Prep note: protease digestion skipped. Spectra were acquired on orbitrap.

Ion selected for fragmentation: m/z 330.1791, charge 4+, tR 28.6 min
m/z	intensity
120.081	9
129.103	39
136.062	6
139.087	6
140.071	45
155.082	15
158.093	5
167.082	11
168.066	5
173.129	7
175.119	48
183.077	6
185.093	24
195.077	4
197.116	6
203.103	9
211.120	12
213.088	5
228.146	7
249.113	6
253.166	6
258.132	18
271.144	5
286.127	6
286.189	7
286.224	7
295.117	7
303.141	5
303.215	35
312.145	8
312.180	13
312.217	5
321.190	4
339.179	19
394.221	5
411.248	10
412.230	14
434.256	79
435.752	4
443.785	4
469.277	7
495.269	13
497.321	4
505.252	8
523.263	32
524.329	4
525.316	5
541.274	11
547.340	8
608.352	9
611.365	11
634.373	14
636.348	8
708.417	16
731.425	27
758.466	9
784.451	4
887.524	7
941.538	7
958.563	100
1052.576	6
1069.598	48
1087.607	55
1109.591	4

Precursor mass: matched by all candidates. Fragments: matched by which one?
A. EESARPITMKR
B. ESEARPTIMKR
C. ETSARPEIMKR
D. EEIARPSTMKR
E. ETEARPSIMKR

Answer: E

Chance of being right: 99%
Peaks accounted for:
m/z 158.093: y1-NH3
m/z 167.082: int(PS-H2O)
m/z 175.119: y1
m/z 185.093: int(PS)
m/z 203.103: a2
m/z 213.088: b2-H2O
m/z 228.146: int(AR)
m/z 286.189: y2-NH3
m/z 303.215: y2
m/z 412.230: int(ARPS)
m/z 434.256: y3
m/z 435.752: y7-NH3(2+)
m/z 547.340: y4
m/z 634.373: y5
m/z 731.425: y6
m/z 887.524: y7
m/z 941.538: y8-NH3
m/z 958.563: y8
m/z 1069.598: y9-H2O
m/z 1087.607: y9